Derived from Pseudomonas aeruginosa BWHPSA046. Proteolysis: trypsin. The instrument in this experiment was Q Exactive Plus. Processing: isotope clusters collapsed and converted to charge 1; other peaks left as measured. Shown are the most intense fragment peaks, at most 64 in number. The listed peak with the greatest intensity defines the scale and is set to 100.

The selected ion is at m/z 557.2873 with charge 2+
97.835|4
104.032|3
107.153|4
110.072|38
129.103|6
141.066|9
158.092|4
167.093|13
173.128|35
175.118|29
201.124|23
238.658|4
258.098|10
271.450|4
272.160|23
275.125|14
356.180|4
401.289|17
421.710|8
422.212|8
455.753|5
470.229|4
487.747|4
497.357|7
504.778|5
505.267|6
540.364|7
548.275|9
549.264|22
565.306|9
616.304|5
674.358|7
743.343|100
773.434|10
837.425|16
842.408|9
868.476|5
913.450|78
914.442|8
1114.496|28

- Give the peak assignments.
  y1 = 175.118; y5 = 549.264; y6 = 743.343; y7 = 842.408; y7++ = 421.710; y8 = 913.450; b2 = 201.124; b3 = 272.160; b5 = 565.306; b9++ = 470.229; y1-NH3 = 158.092; a2 = 173.128; prec-H2O++ = 548.275; imm(H) = 110.072; y7++ 13C = 422.212

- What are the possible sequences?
  TVAVH[Carbamidomethyl]STADR [probable, 90%]

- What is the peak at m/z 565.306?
  The ion b5 accounts for m/z 565.306: the first 5 residues (TVAVH), charge 1+.